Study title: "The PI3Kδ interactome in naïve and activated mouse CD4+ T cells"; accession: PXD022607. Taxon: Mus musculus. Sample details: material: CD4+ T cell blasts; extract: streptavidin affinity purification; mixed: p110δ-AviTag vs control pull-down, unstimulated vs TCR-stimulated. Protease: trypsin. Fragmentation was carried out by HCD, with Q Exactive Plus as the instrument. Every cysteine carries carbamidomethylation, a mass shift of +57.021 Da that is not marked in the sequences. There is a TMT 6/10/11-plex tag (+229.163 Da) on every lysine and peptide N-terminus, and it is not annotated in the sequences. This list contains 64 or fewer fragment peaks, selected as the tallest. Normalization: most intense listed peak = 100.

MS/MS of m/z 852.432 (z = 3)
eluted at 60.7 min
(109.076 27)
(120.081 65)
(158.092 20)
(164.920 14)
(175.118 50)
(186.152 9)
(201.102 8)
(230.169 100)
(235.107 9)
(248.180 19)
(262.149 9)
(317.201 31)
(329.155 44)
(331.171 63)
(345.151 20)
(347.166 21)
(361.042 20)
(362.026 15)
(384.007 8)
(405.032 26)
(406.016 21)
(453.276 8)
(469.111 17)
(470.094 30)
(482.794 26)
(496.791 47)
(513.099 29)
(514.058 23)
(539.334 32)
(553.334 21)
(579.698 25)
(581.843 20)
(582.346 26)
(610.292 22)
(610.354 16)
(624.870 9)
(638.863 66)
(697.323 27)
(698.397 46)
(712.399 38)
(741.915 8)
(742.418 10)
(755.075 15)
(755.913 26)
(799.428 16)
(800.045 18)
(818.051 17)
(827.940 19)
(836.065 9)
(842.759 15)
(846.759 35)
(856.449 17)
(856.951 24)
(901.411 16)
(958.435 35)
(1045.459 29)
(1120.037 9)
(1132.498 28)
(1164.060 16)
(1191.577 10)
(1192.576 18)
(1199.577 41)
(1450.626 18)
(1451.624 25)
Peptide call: SSSKGSLGGGFSSGGFSGGSFSR
Probability: 0.99
Not ruled out: none close
Chemical formula: C104[13C]8H173N29[15N]2O37 | Calculated monoisotopic mass: 2554.2818 Da | Share of listed intensity explained: 55% | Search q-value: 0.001 | From protein: Keratin, type I cytoskeletal 10 (KRT10, P13645) | Protein positions: 37-59 | Precursor neutral mass: 2554.274 Da
Ions assigned: 175.118 y1 +R, 262.149 y2 +S, 610.292 y6, 697.323 y7 +S, 901.411 y9 +GF, 958.435 y10 +G, 1045.459 y11 +S, 1132.498 y12 +S, 1450.626 y16, 1120.037 y22++, 317.201 b1 +S, 453.276 b5++, 496.791 b6++ +S, 553.334 b7++ +L, 581.843 b8++ +G, 610.354 b9++ +G, 638.863 b10++ +G, 712.399 b11++ +F, 755.913 b12++ +S, 799.428 b13++ +S, 827.940 b14++ +G, 856.449 b15++ +G, 158.092 y1-NH3, 846.759 precursor-NH3+++, 235.107 internal FS, 120.081 imm F, 230.169 tag ion, 582.346 b8++ 13C, 856.951 b15++ 13C, 1451.624 y16 13C